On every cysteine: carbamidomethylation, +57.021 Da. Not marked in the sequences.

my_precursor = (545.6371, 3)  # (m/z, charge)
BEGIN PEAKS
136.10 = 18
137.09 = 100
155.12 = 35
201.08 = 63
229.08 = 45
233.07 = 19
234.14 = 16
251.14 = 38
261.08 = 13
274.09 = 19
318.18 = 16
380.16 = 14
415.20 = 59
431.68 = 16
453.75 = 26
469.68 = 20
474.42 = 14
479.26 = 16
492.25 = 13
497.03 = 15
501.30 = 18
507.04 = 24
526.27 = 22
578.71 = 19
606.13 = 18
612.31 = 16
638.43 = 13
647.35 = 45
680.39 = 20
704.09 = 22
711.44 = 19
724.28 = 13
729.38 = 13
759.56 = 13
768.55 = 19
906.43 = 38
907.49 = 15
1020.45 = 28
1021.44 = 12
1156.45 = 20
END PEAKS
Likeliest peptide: VELHK(+8.01)NPEK(+8.01)EPYK(+8.01) (99%)
Calculated mass: 1633.8890 Da
Error: +0.3 ppm
Matched intensity: 67%
Measured neutral mass: 1633.889 Da
Residues whose order the peaks leave open: P7-E8, K9-E10
Fragment matches:
imm. Y 136.10
y1-H2O 137.09
y1 155.12
a2 201.08
b2 229.08
y2 318.18
y3 415.20
y7 2+ 453.75
b4 479.26
y4-H2O 526.27
y9 2+ 578.71
y10-H2O 2+ 638.43
y10 2+ 647.35
y5 680.39
y11 2+ 704.09
b6 729.38
y12-H2O 2+ 759.56
y12 2+ 768.55
y7 906.43
y7 M+1 907.49
y8 1020.45
y8 M+1 1021.44

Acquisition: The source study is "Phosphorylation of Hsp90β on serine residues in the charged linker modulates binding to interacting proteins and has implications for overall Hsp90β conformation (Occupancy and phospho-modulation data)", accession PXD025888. The sample material stems from Homo sapiens. The experiment used Orbitrap Fusion as its mass spectrometer. Low-resolution MS/MS; allow 0.5 m/z on fragment masses.